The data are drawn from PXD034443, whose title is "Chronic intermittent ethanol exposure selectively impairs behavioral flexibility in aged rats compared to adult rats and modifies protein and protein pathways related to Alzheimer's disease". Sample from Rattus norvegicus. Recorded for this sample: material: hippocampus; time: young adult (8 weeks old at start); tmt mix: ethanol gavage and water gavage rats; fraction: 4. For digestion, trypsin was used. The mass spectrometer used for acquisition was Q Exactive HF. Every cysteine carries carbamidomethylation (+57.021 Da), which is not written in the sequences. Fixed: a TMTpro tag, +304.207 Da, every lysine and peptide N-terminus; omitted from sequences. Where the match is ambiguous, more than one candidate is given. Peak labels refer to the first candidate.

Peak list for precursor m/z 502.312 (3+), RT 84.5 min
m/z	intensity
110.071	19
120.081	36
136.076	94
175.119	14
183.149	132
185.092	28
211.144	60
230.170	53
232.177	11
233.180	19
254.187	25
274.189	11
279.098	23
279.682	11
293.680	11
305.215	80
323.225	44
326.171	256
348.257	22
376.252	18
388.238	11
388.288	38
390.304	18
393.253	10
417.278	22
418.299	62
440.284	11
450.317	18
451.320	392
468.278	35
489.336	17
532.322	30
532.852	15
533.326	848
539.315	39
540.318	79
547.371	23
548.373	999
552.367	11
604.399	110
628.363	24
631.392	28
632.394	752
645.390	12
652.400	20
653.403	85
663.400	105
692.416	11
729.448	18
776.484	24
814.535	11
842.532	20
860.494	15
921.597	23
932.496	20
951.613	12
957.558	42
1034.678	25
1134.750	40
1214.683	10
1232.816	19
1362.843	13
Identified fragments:
y1 +K	451.320
y2 +P	548.373
y3 +D	663.400
y4 +L	776.484
b1 +L	418.299
b2 +D	533.326
b3 +V	632.394
b4 +P	729.448
b5 +L	842.532
b6 +D	957.558
y3-H2O	645.390
a1	390.304
a3	604.399
a5	814.535
int. PL-CO	183.149
int. PL	211.144
int. PLD	326.171
cleaved tag	305.215
Top hit: LDVPLDPK
Certainty: near certain
Also possible: none
Mods: only the fixed ones
Theoretical neutral mass: 1503.9158 Da
Explained intensity: 78%
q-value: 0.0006
Precursor neutral mass: 1503.914 Da
Termini: one end was not made by the enzyme
Stretches of unproven order: none